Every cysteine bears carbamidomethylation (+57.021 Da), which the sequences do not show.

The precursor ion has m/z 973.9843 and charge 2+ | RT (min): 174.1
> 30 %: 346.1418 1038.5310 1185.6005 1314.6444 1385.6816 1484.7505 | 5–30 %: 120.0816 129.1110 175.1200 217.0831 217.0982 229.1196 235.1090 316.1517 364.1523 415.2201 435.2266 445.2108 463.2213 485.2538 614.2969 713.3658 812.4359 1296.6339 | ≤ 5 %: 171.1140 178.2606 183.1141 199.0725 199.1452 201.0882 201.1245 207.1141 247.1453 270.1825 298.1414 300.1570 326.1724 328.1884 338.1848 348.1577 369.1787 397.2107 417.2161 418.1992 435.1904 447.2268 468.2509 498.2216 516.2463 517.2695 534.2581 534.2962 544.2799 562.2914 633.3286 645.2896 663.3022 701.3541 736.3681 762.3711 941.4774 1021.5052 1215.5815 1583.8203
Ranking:
  FSEVVAEFPEVVEFYR [0.99]
Molecular formula: C93H131N19O27; Calculated mass: 1945.9462 Da; Precursor mass error: +4.0 ppm; Explained intensity: 91%; Cleavages seen: 14 of 15; From protein: Probable transcriptional regulator protein, AsnC family (RHE_CH02438, Q2K7H1); Species: Rhizobium etli; Neutral mass: 1945.954 Da
Fragment ions:
| m/z | ion |
|---|---|
| 120.0816 | imm. F |
| 171.1140 | internal VA |
| 175.1200 | y1 |
| 199.0725 | internal SE-H2O |
| 199.1452 | internal VV |
| 201.0882 | internal AE |
| 201.1245 | internal EV-CO |
| 207.1141 | a2 |
| 217.0831 | internal SE |
| 217.0982 | b2-H2O |
| 229.1196 | internal EV |
| 235.1090 | b2 |
| 270.1825 | internal VVA |
| 298.1414 | internal SEV-H2O |
| 300.1570 | internal VAE |
| 316.1517 | internal SEV |
| 326.1724 | internal PEV |
| 328.1884 | internal EVV |
| 338.1848 | y2 |
| 346.1418 | b3-H2O |
| 348.1577 | internal AEF |
| 364.1523 | b3 |
| 415.2201 | internal SEVV |
| 435.2266 | a4 |
| 445.2108 | b4-H2O |
| 447.2268 | internal VAEF |
| 463.2213 | b4 |
| 485.2538 | y3 |
| 534.2962 | a5 |
| 544.2799 | b5-H2O |
| 562.2914 | b5 |
| 614.2969 | y4 |
| 633.3286 | b6 |
| 701.3541 | internal PEVVEF |
| 713.3658 | y5 |
| 762.3711 | b7 |
| 812.4359 | y6 |
| 941.4774 | y7 |
| 1021.5052 | y8-NH3 |
| 1038.5310 | y8 |
| 1185.6005 | y9 |
| 1296.6339 | y10-H2O |
| 1314.6444 | y10 |
| 1385.6816 | y11 |
| 1484.7505 | y12 |
| 1583.8203 | y13 |

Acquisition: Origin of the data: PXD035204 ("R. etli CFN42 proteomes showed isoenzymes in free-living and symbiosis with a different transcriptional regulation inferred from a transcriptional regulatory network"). Sample: Rhizobium etli CFN 42. Comparative proteomics of Rhizobium etli CFN42 grown free-living for 6 h in ammonium-succinate minimal medium versus bacteroids isolated from Phaseolus vulgaris nodules at 18 days post-inoculation. Protein profiles were used to identify condition-specific isoenzymes and to infer transcriptional regulatory networks for each state. Recorded for this sample: strain: CFN42; material: bacteroids from root nodules; setting: symbiosis with Phaseolus vulgaris; time: 18 days post-inoculation. enzyme=trypsin. Peptides were fragmented with HCD and the spectra were recorded on LTQ.